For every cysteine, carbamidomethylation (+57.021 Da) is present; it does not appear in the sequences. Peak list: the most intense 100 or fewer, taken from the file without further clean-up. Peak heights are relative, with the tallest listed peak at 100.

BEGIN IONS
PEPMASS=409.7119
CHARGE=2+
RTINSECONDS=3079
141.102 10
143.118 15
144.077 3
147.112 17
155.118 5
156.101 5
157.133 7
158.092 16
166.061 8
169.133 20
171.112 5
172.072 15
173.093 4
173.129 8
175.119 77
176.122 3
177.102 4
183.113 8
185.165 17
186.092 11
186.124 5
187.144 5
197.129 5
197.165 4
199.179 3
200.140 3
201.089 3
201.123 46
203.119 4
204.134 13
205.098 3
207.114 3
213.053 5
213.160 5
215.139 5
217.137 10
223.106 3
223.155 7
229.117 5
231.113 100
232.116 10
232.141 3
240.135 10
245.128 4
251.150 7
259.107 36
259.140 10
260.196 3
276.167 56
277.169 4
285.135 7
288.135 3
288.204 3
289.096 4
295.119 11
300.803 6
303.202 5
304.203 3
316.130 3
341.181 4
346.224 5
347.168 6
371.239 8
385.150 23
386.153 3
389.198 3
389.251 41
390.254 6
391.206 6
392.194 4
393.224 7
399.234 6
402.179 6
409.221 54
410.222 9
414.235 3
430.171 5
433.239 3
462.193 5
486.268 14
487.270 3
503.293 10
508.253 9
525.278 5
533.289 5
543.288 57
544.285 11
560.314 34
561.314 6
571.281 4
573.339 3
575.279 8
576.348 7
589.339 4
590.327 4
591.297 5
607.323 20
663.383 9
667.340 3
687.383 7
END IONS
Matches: {"(-18.01)-EFGNLTR": "65%", "(-18.01)-EFGNITR": "5%", "none of these": "30%"}
Leucine and isoleucine cannot be told apart here.
Observed mass: 817.409 Da
Annotated peaks (best match): 175.119 y1; 276.167 y2; 389.251 y3; 503.293 y4; 560.314 y5; 259.107 b2; 316.130 b3; 430.171 b4; 158.092 y1-NH3; 259.140 y2-NH3; 371.239 y3-H2O; 486.268 y4-NH3; 543.288 y5-NH3; 231.113 a2; 288.135 a3; 402.179 a4; 144.077 internal GN-CO; 172.072 internal GN; 177.102 internal FG-CO; 187.144 internal LT-CO; 197.129 internal LT-H2O; 205.098 internal FG; 215.139 internal LT; 176.122 y1 iso1; 232.116 a2 iso1; 277.169 y2 iso1; 390.254 y3 iso1; 487.270 y4-NH3 iso1; 561.314 y5 iso1

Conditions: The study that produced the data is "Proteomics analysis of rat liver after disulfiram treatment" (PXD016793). Material from Rattus norvegicus was analysed. Experimental condition: strain: Sprague-Dawley; material: liver; treatment: none (standard diet alone); dose: 0 mg/kg body weight; medium: standard diet; time: 12 weeks. Proteolysis: trypsin. Fragment spectra were generated by HCD and measured on Q Exactive.